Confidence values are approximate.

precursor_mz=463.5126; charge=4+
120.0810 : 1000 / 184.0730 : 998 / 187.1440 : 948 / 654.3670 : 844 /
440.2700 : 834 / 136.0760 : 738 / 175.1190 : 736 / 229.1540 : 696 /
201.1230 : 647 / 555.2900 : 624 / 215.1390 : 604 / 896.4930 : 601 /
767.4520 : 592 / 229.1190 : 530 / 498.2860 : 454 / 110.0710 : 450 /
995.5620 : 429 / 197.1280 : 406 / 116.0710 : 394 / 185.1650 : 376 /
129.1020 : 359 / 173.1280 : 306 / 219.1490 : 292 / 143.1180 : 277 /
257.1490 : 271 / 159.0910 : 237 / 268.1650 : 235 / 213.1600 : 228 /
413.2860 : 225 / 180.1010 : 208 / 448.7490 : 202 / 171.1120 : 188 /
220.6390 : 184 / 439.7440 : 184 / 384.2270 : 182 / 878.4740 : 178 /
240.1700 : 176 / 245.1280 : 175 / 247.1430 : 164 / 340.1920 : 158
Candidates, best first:
  LE[Methyl]GGSLATIVEIVDHKR | probable
Modified residues: methylation on E2
Chemical formula: C81H139N23O26
Theoretical neutral mass: 1850.0262 Da
Error: -2.6 ppm
Matched intensity: 66%
Bond coverage: 8 of 16
Observed mass: 1850.021 Da
Peak assignments: 110.0710 (imm. H), 173.1280 (int. SL-CO), 175.1190 (y1+), 185.1650 (int. IV-CO), 187.1440 (int. TI-CO), 197.1280 (int. TI-H2O), 201.1230 (int. SL), 213.1600 (int. IV), 215.1390 (int. TI), 220.6390 (y3++), 229.1190 (int. VE), 229.1540 (a2+), 257.1490 (b2+), 384.2270 (y6++), 439.7440 (y7-H2O++), 440.2700 (y3+), 448.7490 (y7++), 498.2860 (y8++), 555.2900 (y4+), 654.3670 (y5+), 767.4520 (y6+), 878.4740 (y7-H2O+), 896.4930 (y7+), 995.5620 (y8+)

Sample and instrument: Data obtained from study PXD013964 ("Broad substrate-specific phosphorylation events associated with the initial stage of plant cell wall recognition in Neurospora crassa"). Sample: Neurospora crassa. Sample details: strain: FGSC 2489; genotype: wild type; medium: Vogel's salts, pre-grown on 2% sucrose; treatment: glucomannodextrins; dose: 2 mM; time: 2 minute. Proteolysis was carried out with trypsin. The experiment used Q Exactive as its mass spectrometer.